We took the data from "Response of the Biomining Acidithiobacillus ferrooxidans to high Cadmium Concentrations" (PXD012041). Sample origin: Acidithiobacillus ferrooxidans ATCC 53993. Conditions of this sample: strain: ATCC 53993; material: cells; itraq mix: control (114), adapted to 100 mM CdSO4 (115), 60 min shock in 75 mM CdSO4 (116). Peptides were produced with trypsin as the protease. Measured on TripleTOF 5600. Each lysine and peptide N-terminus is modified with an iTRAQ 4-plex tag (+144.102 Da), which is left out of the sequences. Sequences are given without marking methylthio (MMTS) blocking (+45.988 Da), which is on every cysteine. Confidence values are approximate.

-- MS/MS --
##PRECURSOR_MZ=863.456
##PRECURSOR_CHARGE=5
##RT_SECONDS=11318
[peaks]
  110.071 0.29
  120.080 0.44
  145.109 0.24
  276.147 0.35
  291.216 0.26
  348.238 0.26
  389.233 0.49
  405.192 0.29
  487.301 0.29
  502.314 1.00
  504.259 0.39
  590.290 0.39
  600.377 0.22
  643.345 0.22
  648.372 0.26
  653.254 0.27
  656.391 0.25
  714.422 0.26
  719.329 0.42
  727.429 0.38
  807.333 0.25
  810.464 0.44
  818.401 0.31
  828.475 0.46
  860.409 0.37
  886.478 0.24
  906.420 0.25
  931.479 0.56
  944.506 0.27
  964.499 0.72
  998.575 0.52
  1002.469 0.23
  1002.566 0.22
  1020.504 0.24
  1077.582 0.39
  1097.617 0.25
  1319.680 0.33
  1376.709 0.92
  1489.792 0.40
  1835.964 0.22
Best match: TAGLLNNGLGGNIGGGAQAQLM[Oxidation]DAWINFAPVPFAQLQVGK [0.60] or anything else [0.40]
Precursor neutral mass: 4312.244 Da
Assigned peaks:
998.575 b(9)
828.475 b(7)
120.080 imm. F
810.464 b(7)-H2O
487.301 b(4)
291.216 y(1)
348.238 y(2)
714.422 b(6)
145.109 cleaved tag
600.377 b(5)